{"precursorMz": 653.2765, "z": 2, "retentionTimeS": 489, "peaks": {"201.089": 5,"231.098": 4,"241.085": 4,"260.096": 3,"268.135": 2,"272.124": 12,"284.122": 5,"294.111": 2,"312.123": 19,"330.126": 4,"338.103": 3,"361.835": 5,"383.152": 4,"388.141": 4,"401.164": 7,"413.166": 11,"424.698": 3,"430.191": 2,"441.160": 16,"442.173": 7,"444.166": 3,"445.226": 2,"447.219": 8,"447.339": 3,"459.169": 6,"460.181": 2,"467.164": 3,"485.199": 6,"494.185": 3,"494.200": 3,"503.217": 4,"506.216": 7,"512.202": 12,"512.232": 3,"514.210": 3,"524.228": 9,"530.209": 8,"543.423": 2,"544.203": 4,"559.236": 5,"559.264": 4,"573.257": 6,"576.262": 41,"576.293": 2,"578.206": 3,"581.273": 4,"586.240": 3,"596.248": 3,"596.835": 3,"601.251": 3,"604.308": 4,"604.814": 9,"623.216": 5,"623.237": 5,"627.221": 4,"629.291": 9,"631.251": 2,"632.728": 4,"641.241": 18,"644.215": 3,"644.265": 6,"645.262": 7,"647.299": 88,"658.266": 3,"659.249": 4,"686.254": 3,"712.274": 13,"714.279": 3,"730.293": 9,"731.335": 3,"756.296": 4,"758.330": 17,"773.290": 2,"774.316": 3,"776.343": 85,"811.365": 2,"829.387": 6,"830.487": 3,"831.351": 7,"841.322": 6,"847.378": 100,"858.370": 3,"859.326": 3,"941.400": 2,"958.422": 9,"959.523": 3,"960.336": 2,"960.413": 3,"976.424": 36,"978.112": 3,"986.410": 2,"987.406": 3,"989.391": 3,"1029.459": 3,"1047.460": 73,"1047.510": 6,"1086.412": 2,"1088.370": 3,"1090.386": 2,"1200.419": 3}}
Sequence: EEAEAEAEQDGK
Estimated confidence: very strong, 99%
Close rivals: none found
Modified residues: none; Elemental formula: C51H80N14O26; Calculated monoisotopic mass: 1304.5368 Da; Precursor error: +1.2 ppm; Share of listed intensity explained: 71%; Bonds covered: 7 of 11; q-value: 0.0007; Protein match: NAD(P)(+)--arginine ADP-ribosyltransferase (LOC110534351, A0A8C7P647); Protein positions: 176-187; Precursor neutral mass: 1304.538 Da
Peak labels: y4+ 447.219; y5+ 576.262; y6+ 647.299; y7+ 776.343; y8+ 847.378; y9+ 976.424; y10+ 1047.460; y10++ 524.228; b3+ 330.126; b4+ 459.169; b5+ 530.209; b6+ 659.249; b7+ 730.293; b8+ 859.326; y4-NH3+ 430.191; y5-NH3+ 559.236; y6-H2O+ 629.291; y7-H2O+ 758.330; y9-H2O+ 958.422; y10-H2O+ 1029.459; b2-H2O+ 241.085; b3-H2O+ 312.123; b4-H2O+ 441.160; b5-H2O+ 512.202; b6-H2O+ 641.241; b7-H2O+ 712.274; b8-H2O+ 841.322; a2+ 231.098; parent-H2O++ 644.265; internal EA 201.089; internal AEA 272.124; internal EAEA 401.164

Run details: The sample: organism: Oncorhynchus mykiss. Digestion protease: trypsin. Source instrument: timsTOF Pro.